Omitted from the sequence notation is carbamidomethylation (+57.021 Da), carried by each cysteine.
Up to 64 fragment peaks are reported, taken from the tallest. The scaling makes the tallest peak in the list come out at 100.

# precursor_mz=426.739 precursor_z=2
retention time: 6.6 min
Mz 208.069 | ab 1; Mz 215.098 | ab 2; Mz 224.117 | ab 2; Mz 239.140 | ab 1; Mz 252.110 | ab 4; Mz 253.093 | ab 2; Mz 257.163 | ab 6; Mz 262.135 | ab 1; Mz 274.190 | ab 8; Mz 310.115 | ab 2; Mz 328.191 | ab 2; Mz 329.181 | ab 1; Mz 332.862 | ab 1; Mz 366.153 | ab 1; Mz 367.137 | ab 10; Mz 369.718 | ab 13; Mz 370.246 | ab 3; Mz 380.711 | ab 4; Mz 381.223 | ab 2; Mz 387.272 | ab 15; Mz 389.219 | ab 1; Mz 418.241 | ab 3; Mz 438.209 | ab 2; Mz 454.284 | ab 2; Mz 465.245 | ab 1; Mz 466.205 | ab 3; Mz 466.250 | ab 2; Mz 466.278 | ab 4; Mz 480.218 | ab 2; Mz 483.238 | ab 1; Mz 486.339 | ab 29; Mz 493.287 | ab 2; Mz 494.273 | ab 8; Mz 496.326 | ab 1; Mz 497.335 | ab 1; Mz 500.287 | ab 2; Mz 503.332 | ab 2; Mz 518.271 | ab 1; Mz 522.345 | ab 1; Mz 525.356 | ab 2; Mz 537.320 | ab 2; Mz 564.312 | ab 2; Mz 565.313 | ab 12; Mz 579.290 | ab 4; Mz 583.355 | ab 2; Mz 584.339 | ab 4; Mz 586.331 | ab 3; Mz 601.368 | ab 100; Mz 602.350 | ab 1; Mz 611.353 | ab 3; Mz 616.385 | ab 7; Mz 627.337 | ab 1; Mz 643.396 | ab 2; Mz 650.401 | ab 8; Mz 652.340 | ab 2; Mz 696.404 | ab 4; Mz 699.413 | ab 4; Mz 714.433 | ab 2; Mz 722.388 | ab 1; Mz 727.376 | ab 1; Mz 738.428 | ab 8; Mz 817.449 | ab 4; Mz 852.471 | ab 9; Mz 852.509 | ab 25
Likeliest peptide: GGHDVLVR (prob. 0.99)
Monoisotopic mass: 851.4613 Da; Bonds covered: 5 of 7; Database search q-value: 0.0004; Observed mass: 851.463 Da; Stretches of unproven order: V7-R8
Matched peaks:
Mz 208.069 | ab 1 | ann unknown; Mz 215.098 | ab 2 | ann unknown; Mz 224.117 | ab 2 | ann a3; Mz 239.140 | ab 1 | ann unknown; Mz 252.110 | ab 4 | ann b3; Mz 253.093 | ab 2 | ann int. HD; Mz 257.163 | ab 6 | ann y2-NH3; Mz 262.135 | ab 1 | ann unknown; Mz 274.190 | ab 8 | ann y2; Mz 310.115 | ab 2 | ann int. GHD; Mz 328.191 | ab 2 | ann unknown; Mz 329.181 | ab 1 | ann unknown; Mz 332.862 | ab 1 | ann unknown; Mz 366.153 | ab 1 | ann unknown; Mz 367.137 | ab 10 | ann b4; Mz 369.718 | ab 13 | ann y6(2+); Mz 370.246 | ab 3 | ann y3-NH3; Mz 380.711 | ab 4 | ann unknown; Mz 381.223 | ab 2 | ann unknown; Mz 387.272 | ab 15 | ann y3; Mz 389.219 | ab 1 | ann y7-H2O(2+); Mz 418.241 | ab 3 | ann unknown; Mz 438.209 | ab 2 | ann a5; Mz 454.284 | ab 2 | ann unknown; Mz 465.245 | ab 1 | ann int. HDVL; Mz 466.205 | ab 3 | ann b5; Mz 466.250 | ab 2 | ann unknown; Mz 466.278 | ab 4 | ann unknown; Mz 480.218 | ab 2 | ann unknown; Mz 483.238 | ab 1 | ann unknown; Mz 486.339 | ab 29 | ann y4; Mz 493.287 | ab 2 | ann unknown; Mz 494.273 | ab 8 | ann unknown; Mz 496.326 | ab 1 | ann unknown; Mz 497.335 | ab 1 | ann unknown; Mz 500.287 | ab 2 | ann unknown; Mz 503.332 | ab 2 | ann unknown; Mz 518.271 | ab 1 | ann unknown; Mz 522.345 | ab 1 | ann unknown; Mz 525.356 | ab 2 | ann unknown; Mz 537.320 | ab 2 | ann unknown; Mz 564.312 | ab 2 | ann unknown; Mz 565.313 | ab 12 | ann unknown; Mz 579.290 | ab 4 | ann b6; Mz 583.355 | ab 2 | ann y5-H2O; Mz 584.339 | ab 4 | ann y5-NH3; Mz 586.331 | ab 3 | ann unknown; Mz 601.368 | ab 100 | ann y5; Mz 602.350 | ab 1 | ann unknown; Mz 611.353 | ab 3 | ann unknown; Mz 616.385 | ab 7 | ann unknown; Mz 627.337 | ab 1 | ann unknown; Mz 643.396 | ab 2 | ann unknown; Mz 650.401 | ab 8 | ann unknown; Mz 652.340 | ab 2 | ann unknown; Mz 696.404 | ab 4 | ann unknown; Mz 699.413 | ab 4 | ann unknown; Mz 714.433 | ab 2 | ann unknown; Mz 722.388 | ab 1 | ann unknown; Mz 727.376 | ab 1 | ann unknown; Mz 738.428 | ab 8 | ann y6; Mz 817.449 | ab 4 | ann unknown; Mz 852.471 | ab 9 | ann precursor; Mz 852.509 | ab 25 | ann unknown

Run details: The sample derives from Adineta vaga. Conditions of this sample: material: whole animal soluble protein extract. The protein sample was treated with trypsin for digestion. Recorded on timsTOF Pro.